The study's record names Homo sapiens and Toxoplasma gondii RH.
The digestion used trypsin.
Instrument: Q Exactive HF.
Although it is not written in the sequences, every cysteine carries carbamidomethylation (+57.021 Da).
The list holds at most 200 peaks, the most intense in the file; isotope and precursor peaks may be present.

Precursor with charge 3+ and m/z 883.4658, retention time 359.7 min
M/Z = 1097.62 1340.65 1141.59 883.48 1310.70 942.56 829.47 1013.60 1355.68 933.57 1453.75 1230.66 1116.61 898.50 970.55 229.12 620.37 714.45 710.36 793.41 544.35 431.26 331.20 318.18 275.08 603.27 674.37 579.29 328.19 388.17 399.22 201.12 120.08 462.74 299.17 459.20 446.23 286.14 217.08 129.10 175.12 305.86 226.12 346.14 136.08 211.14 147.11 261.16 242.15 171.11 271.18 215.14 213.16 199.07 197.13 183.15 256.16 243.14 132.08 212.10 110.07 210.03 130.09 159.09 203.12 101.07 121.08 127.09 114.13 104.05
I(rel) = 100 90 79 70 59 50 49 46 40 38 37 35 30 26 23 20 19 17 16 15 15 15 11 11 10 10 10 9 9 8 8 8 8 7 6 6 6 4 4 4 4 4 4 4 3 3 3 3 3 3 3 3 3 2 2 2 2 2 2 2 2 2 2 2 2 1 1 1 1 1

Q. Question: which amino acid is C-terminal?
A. Lysine, symbol K.

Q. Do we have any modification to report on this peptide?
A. None.

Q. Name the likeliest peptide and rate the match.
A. LGQLGSTLQAFSDTSEALDAVILGNK
Confidence: 99%

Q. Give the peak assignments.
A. 147.11 (y1); 261.16 (y2); 318.18 (y3); 431.26 (y4); 544.35 (y5); 714.45 (y7); 829.47 (y8); 942.56 (y9); 1013.60 (y10); 171.11 (b2); 299.17 (b3); 898.50 (b9); 1116.61 (b11); 129.10 (y1-H2O); 130.09 (y1-NH3); 271.18 (a3); 286.14 (DAV internal); 399.22 (LDAV internal); 101.07 (imm. Q); 120.08 (imm. F); 121.08 (imm. F M+1)

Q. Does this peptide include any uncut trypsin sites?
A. Zero missed sites.

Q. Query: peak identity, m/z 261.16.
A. m/z 261.16 represents y2, namely the last 2 residues (NK), charge 1+.

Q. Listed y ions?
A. y1, y2, y3, y4, y5, y7, y8, y9 and y10.

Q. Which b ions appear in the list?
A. b2, b3, b9 and b11.